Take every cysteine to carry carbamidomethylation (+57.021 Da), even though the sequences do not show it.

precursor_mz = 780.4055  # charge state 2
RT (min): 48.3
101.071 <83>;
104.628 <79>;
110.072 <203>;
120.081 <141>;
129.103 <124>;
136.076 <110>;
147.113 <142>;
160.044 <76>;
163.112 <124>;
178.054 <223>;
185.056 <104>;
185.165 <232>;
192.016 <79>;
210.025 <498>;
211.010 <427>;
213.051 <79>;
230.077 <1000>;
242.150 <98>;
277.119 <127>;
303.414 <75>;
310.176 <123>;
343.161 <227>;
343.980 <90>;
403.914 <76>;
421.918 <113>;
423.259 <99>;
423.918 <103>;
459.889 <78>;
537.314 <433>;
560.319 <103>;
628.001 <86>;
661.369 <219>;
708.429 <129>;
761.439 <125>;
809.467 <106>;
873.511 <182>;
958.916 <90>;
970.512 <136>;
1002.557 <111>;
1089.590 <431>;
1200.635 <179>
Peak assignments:
m/z 147.113: y1
m/z 310.176: y2
m/z 423.259: y3
m/z 560.319: y4
m/z 661.369: y5
m/z 873.511: y7
m/z 1002.557: y8
m/z 1089.590: y9
m/z 230.077: b2
m/z 343.161: b3
m/z 129.103: y1-H2O
m/z 1200.635: y10-NH3
m/z 213.051: b2-NH3
m/z 242.150: int LQ
m/z 101.071: Imm-Q
m/z 110.072: Imm-H
m/z 136.076: Imm-Y
Likeliest peptide: DNLQSELVTHLYK, 99%
Modifications: none; Calculated monoisotopic mass: 1558.7991 Da; Bonds covered: 10 of 12; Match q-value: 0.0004; Precursor neutral mass: 1558.796 Da

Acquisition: Protease used: trypsin. Precursors were fragmented using HCD; instrument: Q Exactive.